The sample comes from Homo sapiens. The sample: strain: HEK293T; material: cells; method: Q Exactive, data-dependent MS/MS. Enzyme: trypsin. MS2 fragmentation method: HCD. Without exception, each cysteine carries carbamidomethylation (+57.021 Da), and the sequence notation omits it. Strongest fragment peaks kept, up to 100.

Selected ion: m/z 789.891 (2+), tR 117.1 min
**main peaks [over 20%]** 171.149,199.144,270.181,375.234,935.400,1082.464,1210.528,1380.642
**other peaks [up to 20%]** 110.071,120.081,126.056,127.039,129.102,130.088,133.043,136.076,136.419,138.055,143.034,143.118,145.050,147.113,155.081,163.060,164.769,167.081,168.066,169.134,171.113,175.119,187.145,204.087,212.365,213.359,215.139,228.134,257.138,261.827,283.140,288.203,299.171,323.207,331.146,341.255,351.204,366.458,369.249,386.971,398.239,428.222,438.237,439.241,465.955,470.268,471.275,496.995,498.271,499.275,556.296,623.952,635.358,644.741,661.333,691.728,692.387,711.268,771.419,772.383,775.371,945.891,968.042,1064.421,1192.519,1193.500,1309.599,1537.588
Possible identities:
1. VVAVQFCNNGDSLR, 0.99
Chemical formula: C66H107N21O22S; Backbone bonds with an ion: 10 of 13; Source protein: Bromodomain and WD repeat-containing protein 3 (BRWD3, Q6RI45); Taxon: Homo sapiens; Precursor neutral mass: 1577.767 Da; Residues whose order the peaks leave open: N9-D11
Peak identities: imm. F = 120.081; imm. C(cam) = 133.043; int VA-CO = 143.118; int VA = 171.113; a2 = 171.149; y1 = 175.119; b2 = 199.144; int VQ = 228.134; b3 = 270.181; y2 = 288.203; int AVQ = 299.171; a4 = 341.255; b4 = 369.249; y3 = 375.234; int VAVQ = 398.239; y6 = 661.333; y7 = 775.371; y8 = 935.400; y9 = 1082.464; y10-H2O = 1192.519; y10-NH3 = 1193.500; y10 = 1210.528; y11 = 1309.599; y12 = 1380.642